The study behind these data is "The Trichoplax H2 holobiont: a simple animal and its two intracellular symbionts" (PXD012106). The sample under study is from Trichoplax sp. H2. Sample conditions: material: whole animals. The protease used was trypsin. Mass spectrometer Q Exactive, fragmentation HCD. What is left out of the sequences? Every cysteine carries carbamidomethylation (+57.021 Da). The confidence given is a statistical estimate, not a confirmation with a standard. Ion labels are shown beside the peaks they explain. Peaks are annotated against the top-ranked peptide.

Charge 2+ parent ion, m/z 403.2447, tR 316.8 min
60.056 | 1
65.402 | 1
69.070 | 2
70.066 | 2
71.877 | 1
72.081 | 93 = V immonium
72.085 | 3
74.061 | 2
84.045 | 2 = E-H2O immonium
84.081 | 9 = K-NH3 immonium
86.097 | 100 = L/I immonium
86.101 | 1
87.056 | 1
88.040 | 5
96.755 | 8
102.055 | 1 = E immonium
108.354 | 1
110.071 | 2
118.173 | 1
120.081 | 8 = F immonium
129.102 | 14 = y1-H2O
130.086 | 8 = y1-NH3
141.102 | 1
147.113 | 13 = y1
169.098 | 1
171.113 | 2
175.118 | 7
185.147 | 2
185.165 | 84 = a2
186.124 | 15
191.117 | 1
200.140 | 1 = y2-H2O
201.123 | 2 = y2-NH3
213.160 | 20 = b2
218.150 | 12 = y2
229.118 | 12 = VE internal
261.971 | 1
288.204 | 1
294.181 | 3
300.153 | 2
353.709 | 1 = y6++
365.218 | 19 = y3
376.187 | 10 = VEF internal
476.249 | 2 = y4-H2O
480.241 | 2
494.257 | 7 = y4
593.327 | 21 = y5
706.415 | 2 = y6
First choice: VIVEFAK
Estimated probability: 99%
Mods: none
Molecular formula: C39H64N8O10
Calculated mass: 804.4745 Da
Precursor error: +0.4 ppm
Share of listed intensity explained: 86%
Bonds covered: 6 of 6